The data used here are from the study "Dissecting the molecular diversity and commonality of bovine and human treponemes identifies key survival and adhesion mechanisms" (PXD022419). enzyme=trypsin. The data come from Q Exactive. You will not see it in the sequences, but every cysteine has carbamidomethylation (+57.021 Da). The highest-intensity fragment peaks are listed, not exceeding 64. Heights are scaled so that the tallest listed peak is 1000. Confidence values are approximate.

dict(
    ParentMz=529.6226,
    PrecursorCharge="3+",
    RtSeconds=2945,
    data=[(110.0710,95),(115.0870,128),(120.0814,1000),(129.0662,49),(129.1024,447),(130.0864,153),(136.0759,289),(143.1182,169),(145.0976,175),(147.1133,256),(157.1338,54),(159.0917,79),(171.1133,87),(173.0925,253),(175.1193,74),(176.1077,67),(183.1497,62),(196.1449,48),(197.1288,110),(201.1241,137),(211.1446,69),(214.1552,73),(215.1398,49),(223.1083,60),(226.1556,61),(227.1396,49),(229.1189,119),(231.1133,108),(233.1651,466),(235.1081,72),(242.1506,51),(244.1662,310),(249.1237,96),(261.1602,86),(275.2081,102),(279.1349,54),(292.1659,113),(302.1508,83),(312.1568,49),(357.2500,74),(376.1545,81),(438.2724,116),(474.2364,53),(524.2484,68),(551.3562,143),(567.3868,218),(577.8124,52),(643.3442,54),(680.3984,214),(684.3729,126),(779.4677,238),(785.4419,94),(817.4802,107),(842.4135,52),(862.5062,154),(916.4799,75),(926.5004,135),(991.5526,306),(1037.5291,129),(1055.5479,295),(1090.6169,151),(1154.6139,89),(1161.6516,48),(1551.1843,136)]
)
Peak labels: 147.1133 y1, 275.2081 y2, 438.2724 y3, 551.3562 y4, 680.3984 y5, 779.4677 y6, 926.5004 y7, 1055.5479 y8, 1154.6139 y9, 577.8124 y9++, 261.1602 b2, 129.1024 y1-H2O, 130.0864 y1-NH3, 862.5062 y7-CH4SO, 991.5526 y8-CH4SO, 1037.5291 y8-H2O, 1090.6169 y9-CH4SO, 1161.6516 y10-CH4SO, 643.3442 b6-H2O, 233.1651 a2, 143.1182 internal-AV-CO, 145.0976 internal-TA-CO, 171.1133 internal-AV, 173.0925 internal-TA, 201.1241 internal-VE-CO, 229.1189 internal-VE, 231.1133 internal-FT-H2O, 249.1237 internal-FT, 292.1659 internal-YK, 376.1545 internal-VEM[Oxidation], 120.0814 imm(F), 136.0759 imm(Y)
Leading candidate: LFTAVEM[Oxidation]VELYKK
Confidence: secure
Also possible: n/a
Formula: C74H119N15O21S
Theoretical neutral mass: 1585.8426 Da
Matched intensity: 70%
Measured neutral mass: 1585.846 Da
Stretches of unproven order: L1-F2, T3-A4